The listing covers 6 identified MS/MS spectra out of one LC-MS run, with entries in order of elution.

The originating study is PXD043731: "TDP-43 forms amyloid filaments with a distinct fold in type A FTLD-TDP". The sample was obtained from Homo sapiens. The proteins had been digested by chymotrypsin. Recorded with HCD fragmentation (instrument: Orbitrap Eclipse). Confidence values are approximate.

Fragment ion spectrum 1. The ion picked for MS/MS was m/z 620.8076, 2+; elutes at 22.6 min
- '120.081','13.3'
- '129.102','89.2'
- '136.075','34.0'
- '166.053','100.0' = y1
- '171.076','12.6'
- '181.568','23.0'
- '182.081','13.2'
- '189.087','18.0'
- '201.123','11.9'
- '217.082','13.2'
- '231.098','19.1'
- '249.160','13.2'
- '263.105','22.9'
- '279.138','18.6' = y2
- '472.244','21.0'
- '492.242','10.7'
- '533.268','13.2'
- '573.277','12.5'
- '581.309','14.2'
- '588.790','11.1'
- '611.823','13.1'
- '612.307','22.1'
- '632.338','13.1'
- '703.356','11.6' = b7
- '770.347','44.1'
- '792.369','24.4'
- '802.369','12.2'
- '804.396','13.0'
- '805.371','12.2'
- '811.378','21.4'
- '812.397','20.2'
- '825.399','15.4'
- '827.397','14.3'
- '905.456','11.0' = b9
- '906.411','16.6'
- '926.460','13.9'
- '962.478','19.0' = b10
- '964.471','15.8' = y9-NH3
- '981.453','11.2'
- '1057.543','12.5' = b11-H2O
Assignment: TGTKDTVTTGLM(ox) 90%
Modifications: oxidation on M12
Molecular formula: C50H89N13O21S
Calculated mass: 1239.6017 Da
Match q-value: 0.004
Protein match: Perilipin-4 (PLIN4, Q96Q06)
Protein positions: 694-705

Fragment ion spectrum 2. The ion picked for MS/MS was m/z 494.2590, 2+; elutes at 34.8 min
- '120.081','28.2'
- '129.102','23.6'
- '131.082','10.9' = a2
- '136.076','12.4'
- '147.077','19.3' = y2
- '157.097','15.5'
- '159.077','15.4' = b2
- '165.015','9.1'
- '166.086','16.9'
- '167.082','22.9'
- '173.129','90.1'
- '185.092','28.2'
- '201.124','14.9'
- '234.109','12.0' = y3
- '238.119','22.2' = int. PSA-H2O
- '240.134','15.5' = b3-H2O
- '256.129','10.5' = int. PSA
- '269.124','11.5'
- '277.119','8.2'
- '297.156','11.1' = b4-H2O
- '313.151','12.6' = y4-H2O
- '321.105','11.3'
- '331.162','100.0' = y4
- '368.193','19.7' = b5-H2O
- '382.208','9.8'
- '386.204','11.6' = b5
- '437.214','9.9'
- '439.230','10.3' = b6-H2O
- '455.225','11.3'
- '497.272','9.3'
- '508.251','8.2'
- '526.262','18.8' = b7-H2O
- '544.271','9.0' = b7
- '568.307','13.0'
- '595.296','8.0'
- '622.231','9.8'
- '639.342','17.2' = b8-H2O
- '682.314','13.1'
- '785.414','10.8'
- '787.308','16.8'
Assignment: ASVGAASIPSAG 99%
Modifications: none
Molecular formula: C41H70N12O16
Calculated mass: 986.5033 Da
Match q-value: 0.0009
Protein match: Excitatory amino acid transporter 2 (SLC1A2, P43004)
Protein positions: 435-446

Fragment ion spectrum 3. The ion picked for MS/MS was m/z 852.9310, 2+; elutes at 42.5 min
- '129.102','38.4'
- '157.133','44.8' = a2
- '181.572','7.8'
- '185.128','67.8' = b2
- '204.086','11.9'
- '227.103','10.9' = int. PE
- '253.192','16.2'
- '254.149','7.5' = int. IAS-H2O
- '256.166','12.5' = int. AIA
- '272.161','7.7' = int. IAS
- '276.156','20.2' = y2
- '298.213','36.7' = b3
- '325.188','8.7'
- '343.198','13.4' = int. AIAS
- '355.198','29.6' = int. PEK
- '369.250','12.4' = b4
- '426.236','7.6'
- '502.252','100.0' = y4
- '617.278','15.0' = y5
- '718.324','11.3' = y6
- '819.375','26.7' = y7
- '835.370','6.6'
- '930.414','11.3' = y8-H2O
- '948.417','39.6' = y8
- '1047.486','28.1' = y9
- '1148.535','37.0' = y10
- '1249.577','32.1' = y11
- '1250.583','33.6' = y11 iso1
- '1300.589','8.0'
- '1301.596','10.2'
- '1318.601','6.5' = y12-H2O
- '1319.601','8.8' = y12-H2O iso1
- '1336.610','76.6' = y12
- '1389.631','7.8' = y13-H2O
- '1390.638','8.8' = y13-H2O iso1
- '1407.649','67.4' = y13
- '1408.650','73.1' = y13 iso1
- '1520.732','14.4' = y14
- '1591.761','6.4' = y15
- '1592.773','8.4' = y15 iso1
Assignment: IAIASTTVETTDPEKE 99%
Modifications: none
Molecular formula: C72H121N17O30
Calculated mass: 1703.8465 Da
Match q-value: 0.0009
Protein match: Rab GDP dissociation inhibitor alpha (GDI1, P31150)
Protein positions: 350-365

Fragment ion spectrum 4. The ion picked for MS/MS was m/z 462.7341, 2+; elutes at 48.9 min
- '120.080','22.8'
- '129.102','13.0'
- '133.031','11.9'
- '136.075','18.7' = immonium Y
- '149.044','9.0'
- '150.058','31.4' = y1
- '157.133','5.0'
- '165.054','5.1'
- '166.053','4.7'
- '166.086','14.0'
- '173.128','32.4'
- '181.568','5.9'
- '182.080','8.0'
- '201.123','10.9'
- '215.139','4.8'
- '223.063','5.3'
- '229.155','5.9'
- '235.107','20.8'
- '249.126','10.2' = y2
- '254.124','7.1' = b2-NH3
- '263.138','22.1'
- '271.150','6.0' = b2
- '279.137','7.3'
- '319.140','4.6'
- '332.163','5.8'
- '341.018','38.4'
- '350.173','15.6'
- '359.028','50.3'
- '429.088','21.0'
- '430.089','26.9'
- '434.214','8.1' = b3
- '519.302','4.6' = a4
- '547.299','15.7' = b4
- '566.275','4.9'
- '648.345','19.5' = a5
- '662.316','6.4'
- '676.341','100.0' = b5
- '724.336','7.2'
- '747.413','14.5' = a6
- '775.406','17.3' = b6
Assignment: NRYLEVM 99%
Modifications: none
Molecular formula: C40H65N11O12S
Calculated mass: 923.4535 Da
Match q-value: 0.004
Protein match: Serine/threonine-protein phosphatase 2A activator (PTPA, Q15257)
Protein positions: 221-227

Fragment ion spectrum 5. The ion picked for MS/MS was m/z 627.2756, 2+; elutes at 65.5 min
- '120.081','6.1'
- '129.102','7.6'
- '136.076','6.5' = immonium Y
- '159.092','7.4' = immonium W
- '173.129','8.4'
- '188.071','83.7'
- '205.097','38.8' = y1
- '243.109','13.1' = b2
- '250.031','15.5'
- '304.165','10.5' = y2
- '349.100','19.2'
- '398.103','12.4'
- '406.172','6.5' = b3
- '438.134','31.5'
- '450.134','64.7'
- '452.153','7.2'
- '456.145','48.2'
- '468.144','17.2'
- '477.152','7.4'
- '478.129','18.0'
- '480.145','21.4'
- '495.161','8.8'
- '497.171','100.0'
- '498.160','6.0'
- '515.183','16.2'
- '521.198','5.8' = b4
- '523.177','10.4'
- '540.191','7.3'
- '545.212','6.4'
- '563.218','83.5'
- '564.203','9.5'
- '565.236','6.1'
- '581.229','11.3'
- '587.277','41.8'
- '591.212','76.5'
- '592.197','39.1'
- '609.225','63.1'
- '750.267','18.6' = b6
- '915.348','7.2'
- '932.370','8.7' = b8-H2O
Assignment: NQYDNDVTVW 90%
Modifications: none
Molecular formula: C55H76N14O20
Calculated mass: 1252.5360 Da
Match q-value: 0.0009
Protein match: Proteasome subunit alpha type-1 (PSMA1, P25786)
Protein positions: 4-13

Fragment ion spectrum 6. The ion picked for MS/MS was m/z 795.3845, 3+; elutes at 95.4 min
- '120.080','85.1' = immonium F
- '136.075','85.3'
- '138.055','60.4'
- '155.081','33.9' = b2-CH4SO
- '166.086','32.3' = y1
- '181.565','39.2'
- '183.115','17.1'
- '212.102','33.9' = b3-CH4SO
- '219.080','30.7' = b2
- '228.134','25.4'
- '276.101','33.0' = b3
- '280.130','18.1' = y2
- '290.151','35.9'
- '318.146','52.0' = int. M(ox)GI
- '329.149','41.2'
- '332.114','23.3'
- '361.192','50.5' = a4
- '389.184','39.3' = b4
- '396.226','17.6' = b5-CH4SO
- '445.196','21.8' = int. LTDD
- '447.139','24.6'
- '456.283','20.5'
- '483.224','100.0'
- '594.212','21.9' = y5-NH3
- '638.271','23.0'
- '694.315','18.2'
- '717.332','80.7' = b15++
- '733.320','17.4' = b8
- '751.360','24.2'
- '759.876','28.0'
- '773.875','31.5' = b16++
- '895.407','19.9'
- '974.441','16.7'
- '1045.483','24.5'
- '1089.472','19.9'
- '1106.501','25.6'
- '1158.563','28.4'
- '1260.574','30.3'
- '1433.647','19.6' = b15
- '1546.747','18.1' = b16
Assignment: AM(ox)GIAGTDVAKEASDIILTDDNF via the M+1 peak 90%
Modifications: oxidation on M2
Molecular formula: C101H163N25O39S
Calculated mass: 2382.1261 Da
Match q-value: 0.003